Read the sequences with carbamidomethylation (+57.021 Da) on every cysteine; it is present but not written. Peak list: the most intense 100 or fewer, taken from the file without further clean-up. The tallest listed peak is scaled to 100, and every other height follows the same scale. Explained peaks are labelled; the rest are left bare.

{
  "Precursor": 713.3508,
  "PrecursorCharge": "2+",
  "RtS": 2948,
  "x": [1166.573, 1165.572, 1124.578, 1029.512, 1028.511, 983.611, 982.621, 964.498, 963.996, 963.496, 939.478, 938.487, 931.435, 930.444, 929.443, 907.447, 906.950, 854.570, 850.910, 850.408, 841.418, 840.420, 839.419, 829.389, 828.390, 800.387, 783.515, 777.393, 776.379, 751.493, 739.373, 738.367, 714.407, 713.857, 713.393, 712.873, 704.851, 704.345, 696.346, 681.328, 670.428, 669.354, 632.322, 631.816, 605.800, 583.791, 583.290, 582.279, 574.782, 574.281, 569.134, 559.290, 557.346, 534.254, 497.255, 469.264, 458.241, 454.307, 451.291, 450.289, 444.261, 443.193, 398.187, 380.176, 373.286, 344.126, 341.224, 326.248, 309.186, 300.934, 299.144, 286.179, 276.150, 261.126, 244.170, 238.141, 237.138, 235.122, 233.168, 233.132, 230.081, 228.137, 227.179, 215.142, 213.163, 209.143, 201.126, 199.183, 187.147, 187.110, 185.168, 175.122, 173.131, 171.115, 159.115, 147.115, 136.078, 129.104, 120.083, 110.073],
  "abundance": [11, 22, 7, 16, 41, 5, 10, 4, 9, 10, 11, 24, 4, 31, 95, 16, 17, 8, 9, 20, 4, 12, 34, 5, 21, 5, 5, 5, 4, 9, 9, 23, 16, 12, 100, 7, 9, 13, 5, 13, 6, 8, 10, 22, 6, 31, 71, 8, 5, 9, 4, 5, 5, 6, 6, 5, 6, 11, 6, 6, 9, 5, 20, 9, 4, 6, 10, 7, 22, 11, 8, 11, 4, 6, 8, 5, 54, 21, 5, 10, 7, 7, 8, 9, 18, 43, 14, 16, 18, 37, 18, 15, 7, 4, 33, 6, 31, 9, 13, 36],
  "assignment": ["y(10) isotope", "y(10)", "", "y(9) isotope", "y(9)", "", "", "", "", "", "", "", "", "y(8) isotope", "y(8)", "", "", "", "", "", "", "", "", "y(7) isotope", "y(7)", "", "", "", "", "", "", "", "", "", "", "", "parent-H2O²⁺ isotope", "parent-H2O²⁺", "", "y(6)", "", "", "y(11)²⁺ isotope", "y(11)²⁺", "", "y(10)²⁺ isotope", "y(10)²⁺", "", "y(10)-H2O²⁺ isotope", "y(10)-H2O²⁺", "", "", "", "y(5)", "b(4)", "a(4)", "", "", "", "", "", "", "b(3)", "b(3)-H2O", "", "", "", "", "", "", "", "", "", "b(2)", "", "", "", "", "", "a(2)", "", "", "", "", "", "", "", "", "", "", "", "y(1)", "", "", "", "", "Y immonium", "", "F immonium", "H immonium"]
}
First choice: YPHVTFFMNGGR
Confidence in the match: firm, 99%
Mods: none
Calculated monoisotopic mass: 1424.6659 Da
Intensity explained: 39%
Backbone bonds with an ion: 8 of 11
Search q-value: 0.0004

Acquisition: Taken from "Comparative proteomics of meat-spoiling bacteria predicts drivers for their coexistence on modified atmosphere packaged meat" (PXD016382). The sample: material: bacterial cells; medium: meat simulation medium; time: exponential growth phase. Protease used: trypsin. Tandem mass spectra were obtained on Q Exactive HF-X by means of HCD fragmentation.